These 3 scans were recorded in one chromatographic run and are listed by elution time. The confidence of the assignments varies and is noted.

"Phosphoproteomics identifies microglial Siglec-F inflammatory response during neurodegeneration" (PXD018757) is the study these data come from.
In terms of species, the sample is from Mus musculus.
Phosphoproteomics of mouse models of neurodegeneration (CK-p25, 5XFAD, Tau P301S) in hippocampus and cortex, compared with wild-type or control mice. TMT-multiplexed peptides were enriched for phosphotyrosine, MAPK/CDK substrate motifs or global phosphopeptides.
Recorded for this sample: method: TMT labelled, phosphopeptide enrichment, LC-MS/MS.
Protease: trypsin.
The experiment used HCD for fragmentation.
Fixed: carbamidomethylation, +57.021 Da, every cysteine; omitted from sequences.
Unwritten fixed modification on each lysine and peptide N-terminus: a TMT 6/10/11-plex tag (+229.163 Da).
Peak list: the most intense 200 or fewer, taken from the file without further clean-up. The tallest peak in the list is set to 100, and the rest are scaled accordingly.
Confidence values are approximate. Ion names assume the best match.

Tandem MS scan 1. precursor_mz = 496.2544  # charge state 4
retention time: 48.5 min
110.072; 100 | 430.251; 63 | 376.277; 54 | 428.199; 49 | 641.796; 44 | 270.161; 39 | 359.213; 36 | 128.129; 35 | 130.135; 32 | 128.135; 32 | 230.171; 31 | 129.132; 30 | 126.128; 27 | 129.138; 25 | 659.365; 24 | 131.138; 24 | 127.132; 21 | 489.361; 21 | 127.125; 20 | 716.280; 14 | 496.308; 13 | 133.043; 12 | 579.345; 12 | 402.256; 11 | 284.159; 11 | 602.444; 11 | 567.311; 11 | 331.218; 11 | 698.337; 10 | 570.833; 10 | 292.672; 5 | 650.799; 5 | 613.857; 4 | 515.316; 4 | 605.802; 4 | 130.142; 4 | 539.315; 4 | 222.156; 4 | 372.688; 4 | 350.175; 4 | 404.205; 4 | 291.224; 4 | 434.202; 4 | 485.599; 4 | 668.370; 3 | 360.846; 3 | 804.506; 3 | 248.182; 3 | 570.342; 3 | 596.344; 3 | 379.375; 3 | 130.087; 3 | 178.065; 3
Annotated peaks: [(376.277, "y1"), (489.361, "y2"), (602.444, "y3"), (804.506, "y5"), (359.213, "b1"), (430.251, "b2"), (567.311, "b3"), (284.159, "b3++"), (428.199, "b5++"), (515.316, "y7-H3PO4++"), (579.345, "y8-H3PO4++"), (659.365, "y9-H3PO4++"), (641.796, "b9-H3PO4++"), (698.337, "b10-H3PO4++"), (331.218, "a1"), (402.256, "a2"), (539.315, "a3"), (110.072, "imm(H)"), (133.043, "imm(C(cam))"), (230.171, "intact tag"), (126.128, "reporter"), (127.125, "reporter"), (127.132, "reporter"), (128.129, "reporter"), (128.135, "reporter"), (129.132, "reporter"), (129.138, "reporter"), (130.135, "reporter"), (130.142, "reporter"), (131.138, "reporter")]
Possible sequences:
* EAHCQS(ph)RSDLLK (confidence 80%)
* EAHCQSRS(ph)DLLK (confidence 20%)
Protein's organism: Mus musculus
Measured neutral mass: 1980.988 Da

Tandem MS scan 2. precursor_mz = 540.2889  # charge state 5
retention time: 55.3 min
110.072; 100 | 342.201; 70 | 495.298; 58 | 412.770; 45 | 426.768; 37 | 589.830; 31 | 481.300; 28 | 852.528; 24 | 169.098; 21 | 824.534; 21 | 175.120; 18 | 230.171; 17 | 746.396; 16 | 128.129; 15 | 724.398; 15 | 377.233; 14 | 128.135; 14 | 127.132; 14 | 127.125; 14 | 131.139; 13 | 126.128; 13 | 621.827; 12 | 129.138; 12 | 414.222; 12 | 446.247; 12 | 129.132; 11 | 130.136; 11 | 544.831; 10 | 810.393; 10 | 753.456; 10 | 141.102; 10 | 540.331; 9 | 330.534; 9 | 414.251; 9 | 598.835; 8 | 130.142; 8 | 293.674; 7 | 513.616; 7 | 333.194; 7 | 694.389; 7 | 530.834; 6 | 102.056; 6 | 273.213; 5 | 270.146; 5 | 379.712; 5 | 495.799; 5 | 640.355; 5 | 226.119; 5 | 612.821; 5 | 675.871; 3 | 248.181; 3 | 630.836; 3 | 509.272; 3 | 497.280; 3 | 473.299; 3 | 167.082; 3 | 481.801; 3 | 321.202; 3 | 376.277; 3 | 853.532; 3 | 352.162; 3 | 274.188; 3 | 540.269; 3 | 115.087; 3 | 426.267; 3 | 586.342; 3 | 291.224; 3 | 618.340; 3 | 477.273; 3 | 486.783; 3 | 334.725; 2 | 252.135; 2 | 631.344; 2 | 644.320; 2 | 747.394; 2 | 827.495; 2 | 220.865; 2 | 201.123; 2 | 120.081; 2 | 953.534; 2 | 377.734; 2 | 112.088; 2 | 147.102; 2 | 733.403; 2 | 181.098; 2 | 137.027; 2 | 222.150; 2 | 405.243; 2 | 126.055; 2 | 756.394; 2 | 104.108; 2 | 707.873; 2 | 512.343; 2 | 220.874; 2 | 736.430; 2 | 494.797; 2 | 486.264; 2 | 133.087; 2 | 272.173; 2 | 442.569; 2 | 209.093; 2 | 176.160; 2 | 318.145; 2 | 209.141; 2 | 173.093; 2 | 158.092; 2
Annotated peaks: [(175.120, "y1"), (446.247, "y5++"), (222.150, "b2++"), (753.456, "b6"), (377.233, "b6++"), (852.528, "b7"), (426.768, "b7++"), (495.298, "b8++"), (330.534, "b8+++"), (544.831, "b9++"), (158.092, "y1-NH3"), (827.495, "y5-CH4SO"), (414.251, "y5-CH4SO++"), (509.272, "y7-H3PO4++"), (621.827, "y9-H3PO4++"), (707.873, "y11-H3PO4++"), (756.394, "y12-H3PO4++"), (426.267, "b2-NH3"), (736.430, "b6-NH3"), (486.783, "b8-NH3++"), (824.534, "a7"), (141.102, "int(PA-CO)"), (169.098, "int(PA)"), (173.093, "int(AT)"), (226.119, "int(PQ)"), (252.135, "int(PAT-H2O)"), (270.146, "int(PAT)"), (110.072, "imm(H)"), (112.088, "imm(R-NH3)"), (230.171, "intact tag"), (126.128, "reporter"), (127.125, "reporter"), (127.132, "reporter"), (128.129, "reporter"), (128.135, "reporter"), (129.132, "reporter"), (129.138, "reporter"), (130.136, "reporter"), (130.142, "reporter"), (131.139, "reporter"), (377.734, "b6++ isotope"), (495.799, "b8++ isotope"), (853.532, "b7 isotope")]
Possible sequences:
* RGPGVGVHVPATPQGS(ph)PM(ox)KDR (confidence 90%)
* RGPGVGVHVPAT(ph)PQGSPM(ox)KDR (confidence 5%)
Modified residues: phosphorylation on S16 and oxidation on M18
Mass error: +3.5 ppm
Bonds covered: 7 of 20
Protein's organism: Mus musculus
Measured neutral mass: 2696.408 Da

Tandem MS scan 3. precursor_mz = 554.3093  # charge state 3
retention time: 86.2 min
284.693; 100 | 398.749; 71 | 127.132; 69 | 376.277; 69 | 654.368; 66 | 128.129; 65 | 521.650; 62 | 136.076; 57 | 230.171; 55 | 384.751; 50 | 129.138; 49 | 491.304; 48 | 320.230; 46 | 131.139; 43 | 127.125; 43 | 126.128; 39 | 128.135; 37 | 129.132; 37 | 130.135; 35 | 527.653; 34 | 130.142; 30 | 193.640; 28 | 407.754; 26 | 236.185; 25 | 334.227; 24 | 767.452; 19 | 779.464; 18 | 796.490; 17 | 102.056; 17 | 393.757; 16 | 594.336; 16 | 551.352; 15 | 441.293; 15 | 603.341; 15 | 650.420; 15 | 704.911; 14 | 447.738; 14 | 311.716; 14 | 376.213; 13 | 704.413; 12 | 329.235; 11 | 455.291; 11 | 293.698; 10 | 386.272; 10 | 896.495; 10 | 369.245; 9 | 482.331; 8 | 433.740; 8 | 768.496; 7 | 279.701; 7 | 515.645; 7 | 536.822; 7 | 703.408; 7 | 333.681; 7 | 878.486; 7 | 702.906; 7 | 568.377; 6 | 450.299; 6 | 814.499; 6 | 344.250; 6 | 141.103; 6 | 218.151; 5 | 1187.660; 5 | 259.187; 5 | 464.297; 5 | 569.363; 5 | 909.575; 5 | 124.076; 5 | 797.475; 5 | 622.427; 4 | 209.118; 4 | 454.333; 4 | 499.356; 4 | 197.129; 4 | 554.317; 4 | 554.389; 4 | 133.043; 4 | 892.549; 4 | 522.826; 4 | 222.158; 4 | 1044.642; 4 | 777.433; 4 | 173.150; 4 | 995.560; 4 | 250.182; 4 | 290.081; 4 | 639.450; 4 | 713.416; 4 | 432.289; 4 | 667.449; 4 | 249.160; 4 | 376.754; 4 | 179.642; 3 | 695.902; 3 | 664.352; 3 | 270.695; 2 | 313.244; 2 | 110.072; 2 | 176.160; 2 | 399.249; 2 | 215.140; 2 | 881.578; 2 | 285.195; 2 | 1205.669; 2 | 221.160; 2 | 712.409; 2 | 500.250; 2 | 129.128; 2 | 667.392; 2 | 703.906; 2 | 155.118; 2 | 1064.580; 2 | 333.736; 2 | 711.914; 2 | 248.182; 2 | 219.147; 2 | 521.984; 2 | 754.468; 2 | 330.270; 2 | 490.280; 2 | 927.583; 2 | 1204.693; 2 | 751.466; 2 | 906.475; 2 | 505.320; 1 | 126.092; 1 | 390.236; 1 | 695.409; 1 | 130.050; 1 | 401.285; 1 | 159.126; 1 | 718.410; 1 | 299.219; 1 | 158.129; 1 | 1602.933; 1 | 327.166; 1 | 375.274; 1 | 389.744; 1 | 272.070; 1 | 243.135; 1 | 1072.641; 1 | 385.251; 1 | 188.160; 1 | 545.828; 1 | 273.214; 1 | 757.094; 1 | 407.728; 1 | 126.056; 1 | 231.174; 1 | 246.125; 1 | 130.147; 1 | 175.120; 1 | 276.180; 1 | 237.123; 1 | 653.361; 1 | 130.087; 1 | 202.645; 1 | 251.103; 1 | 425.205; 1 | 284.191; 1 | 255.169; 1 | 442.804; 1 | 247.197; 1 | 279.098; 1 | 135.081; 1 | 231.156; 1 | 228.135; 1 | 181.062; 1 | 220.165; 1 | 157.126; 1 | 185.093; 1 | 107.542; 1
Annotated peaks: [(376.277, "y1"), (491.304, "y2"), (654.368, "y3"), (767.452, "y4"), (896.495, "y5"), (995.560, "y6"), (386.272, "b1"), (193.640, "b1++"), (499.356, "b2"), (250.182, "b2++"), (333.681, "b3++"), (447.738, "b5++"), (878.486, "y5-H2O"), (1064.580, "y7-H3PO4"), (482.331, "b2-NH3"), (568.377, "b3-H3PO4"), (284.693, "b3-H3PO4++"), (667.449, "b4-H3PO4"), (334.227, "b4-H3PO4++"), (796.490, "b5-H3PO4"), (398.749, "b5-H3PO4++"), (909.575, "b6-H3PO4"), (455.291, "b6-H3PO4++"), (1072.641, "b7-H3PO4"), (536.822, "b7-H3PO4++"), (1187.660, "b8-H3PO4"), (594.336, "b8-H3PO4++"), (521.650, "prec-H3PO4+++"), (215.140, "int(EI-CO)"), (243.135, "int(EI)"), (251.103, "int(YD-CO)"), (279.098, "int(YD)"), (102.056, "imm(E)"), (136.076, "imm(Y)"), (230.171, "intact tag"), (126.128, "reporter"), (127.125, "reporter"), (127.132, "reporter"), (128.129, "reporter"), (128.135, "reporter"), (129.128, "reporter"), (129.132, "reporter"), (129.138, "reporter"), (130.135, "reporter"), (130.142, "reporter"), (130.147, "reporter"), (131.139, "reporter"), (231.174, "intact tag isotope"), (285.195, "b3-H3PO4++ isotope"), (399.249, "b5-H3PO4++ isotope"), (521.984, "prec-H3PO4+++ isotope")]
Possible sequences:
* RLS(ph)VEIYDK (confidence 99%)
Modified residues: phosphorylation on S3
Mass error: +3.5 ppm
Bonds covered: 8 of 8
Protein's organism: Mus musculus
Measured neutral mass: 1659.906 Da